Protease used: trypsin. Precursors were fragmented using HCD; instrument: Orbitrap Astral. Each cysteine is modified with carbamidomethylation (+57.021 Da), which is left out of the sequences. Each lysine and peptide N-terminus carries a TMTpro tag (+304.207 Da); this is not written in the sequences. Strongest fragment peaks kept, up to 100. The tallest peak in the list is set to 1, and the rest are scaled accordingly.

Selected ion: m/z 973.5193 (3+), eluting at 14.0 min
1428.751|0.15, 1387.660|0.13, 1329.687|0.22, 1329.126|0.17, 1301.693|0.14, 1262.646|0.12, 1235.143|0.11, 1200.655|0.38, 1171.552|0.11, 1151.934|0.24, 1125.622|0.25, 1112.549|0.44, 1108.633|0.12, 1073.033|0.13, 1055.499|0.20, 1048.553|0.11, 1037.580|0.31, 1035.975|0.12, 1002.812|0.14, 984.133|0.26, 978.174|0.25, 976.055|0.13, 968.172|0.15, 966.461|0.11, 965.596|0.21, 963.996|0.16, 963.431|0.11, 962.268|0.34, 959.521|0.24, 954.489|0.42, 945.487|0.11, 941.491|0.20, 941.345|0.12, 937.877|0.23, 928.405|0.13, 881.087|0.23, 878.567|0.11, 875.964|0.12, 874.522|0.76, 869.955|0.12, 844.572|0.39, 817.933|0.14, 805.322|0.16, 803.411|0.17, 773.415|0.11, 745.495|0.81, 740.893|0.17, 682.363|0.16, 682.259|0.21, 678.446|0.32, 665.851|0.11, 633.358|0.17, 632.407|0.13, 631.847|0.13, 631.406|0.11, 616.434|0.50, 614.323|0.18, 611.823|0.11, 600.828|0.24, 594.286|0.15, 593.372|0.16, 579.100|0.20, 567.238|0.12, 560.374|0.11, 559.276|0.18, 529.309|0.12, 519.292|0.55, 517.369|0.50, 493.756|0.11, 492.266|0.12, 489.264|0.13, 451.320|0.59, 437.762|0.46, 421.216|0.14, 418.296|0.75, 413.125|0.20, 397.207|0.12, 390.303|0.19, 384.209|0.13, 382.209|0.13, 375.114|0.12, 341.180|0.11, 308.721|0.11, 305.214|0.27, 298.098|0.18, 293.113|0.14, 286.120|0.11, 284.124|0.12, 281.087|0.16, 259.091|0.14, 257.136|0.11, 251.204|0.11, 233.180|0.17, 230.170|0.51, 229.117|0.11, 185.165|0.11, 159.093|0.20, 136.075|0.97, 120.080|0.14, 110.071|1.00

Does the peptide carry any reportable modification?
Negative.

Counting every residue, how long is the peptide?
Peptide length = 19 residues.

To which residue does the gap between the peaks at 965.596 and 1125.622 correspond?
Peak-to-peak difference 160.026; matches cysteine (C) with carbamidomethylation, residue mass 160.031.

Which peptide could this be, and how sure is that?
- LVVEEYYEVLDHCSSILNK (almost certain)

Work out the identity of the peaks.
110.071 (immonium H) | 136.075 (immonium Y) | 305.214 (cleaved tag) | 390.303 (a1) | 413.125 (int. DHC) | 418.296 (b1) | 451.320 (y1) | 517.369 (b2) | 616.434 (b3) | 631.847 (y8++) | 678.446 (y3) | 874.522 (b5) | 878.567 (y5) | 941.491 (y13++) | 965.596 (y6) | 1037.580 (b6) | 1055.499 (b15-H2O++) | 1125.622 (y7) | 1200.655 (b7) | 1301.693 (a8) | 1329.687 (b8) | 1428.751 (b9)

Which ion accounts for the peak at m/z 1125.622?
The ion at m/z 1125.622 is y7, corresponding to the last 7 residues (CSSILNK), charge 1+.

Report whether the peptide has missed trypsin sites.
Missed sites: 0.

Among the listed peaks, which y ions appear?
y1, y3, y5, y6, y7, y8 and y13.

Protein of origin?
AH receptor-interacting protein (AIP, O00170), residues 242 to 260.